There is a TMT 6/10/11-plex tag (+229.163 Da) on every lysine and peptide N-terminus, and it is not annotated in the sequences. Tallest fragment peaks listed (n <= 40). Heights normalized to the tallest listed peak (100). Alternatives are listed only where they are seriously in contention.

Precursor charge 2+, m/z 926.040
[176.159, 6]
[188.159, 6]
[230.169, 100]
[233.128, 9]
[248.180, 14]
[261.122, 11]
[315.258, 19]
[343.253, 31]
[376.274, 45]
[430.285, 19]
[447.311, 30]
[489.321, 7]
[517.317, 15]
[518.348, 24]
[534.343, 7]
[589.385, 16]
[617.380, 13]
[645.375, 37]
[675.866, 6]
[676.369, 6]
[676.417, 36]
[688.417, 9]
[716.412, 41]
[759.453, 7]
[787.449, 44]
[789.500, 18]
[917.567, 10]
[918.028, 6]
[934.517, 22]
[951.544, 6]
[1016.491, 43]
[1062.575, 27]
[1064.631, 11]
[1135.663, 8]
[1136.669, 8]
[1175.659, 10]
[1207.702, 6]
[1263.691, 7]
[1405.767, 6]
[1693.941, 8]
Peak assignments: 376.274 (y1 +K); 447.311 (y2 +A); 518.348 (y3 +A); 589.385 (y4 +A); 676.417 (y5 +S); 789.500 (y6 +I); 917.567 (y7 +Q); 1064.631 (y8 +F); 1135.663 (y9 +A); 343.253 (b1 +L); 430.285 (b2 +S); 517.317 (b3 +S); 645.375 (b4 +Q); 716.412 (b5 +A); 787.449 (b6 +A); 934.517 (b7 +F); 1062.575 (b8 +Q); 1175.659 (b9 +I); 315.258 (a1); 489.321 (a3); 617.380 (a4); 688.417 (a5); 759.453 (a6); 230.169 (tag ion); 1136.669 (y9 isotope)
Proposed peptide: LSSQAAFQISAAAK
Match confidence: very strong
Modified residues: only the fixed ones
Bond coverage: 13 of 13
Observed mass: 1850.065 Da
Residues whose order the peaks leave open: none

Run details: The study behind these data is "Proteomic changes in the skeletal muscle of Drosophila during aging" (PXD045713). The sample comes from Drosophila melanogaster. Sample details: run type: fraction series; strain: w1118; material: thorax (skeletal muscle), male; mixed conditions: age 1 week and 8 weeks; fraction: 5. Protein cleavage by trypsin. Measured on Orbitrap Fusion (HCD).